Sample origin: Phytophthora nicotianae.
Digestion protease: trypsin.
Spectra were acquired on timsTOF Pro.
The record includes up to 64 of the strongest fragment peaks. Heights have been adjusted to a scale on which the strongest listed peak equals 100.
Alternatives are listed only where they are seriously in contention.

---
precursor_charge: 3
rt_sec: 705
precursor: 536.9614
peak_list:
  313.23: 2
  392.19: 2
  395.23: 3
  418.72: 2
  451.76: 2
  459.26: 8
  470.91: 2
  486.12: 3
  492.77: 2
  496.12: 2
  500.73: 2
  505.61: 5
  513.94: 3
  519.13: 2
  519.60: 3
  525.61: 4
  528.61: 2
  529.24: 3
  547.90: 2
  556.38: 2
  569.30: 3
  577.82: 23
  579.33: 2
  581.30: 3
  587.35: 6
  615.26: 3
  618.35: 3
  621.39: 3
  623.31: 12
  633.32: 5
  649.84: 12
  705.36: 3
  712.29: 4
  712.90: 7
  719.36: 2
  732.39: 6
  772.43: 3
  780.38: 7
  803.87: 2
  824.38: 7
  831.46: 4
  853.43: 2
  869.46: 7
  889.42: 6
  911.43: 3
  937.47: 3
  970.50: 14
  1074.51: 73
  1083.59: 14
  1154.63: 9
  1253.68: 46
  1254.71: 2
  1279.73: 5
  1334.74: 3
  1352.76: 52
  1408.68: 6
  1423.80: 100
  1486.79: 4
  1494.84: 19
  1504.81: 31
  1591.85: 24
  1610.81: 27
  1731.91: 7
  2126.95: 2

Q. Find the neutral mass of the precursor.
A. 1607.862 Da, which is the difference m/z − 1.00728 multiplied by 3.

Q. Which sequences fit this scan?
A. NAAVVALTHVNKEDK [confident, 99%]

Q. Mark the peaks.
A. {"633.32": "y5", "732.39": "y6", "869.46": "y7", "970.50": "y8", "1083.59": "y9", "1154.63": "y10", "577.82": "y10++", "1253.68": "y11", "1352.76": "y12", "1423.80": "y13", "1494.84": "y14", "569.30": "y10-NH3++", "618.35": "y11-H2O++", "1334.74": "y12-H2O"}

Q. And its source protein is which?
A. 60S ribosomal protein L7a (AM587_10014639, W2IJC0), residues 195 to 209 (shared; other genes: 1).

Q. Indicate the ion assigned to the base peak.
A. m/z 1423.80, ion y13, the last 13 residues (AVVALTHVNKEDK), charge 1+.

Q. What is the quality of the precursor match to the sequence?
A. Since the calculated m/z is 536.9616, the error works out to -0.5 ppm.

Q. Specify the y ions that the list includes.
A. y5, y6, y7, y8, y9, y10, y11, y12, y13 and y14.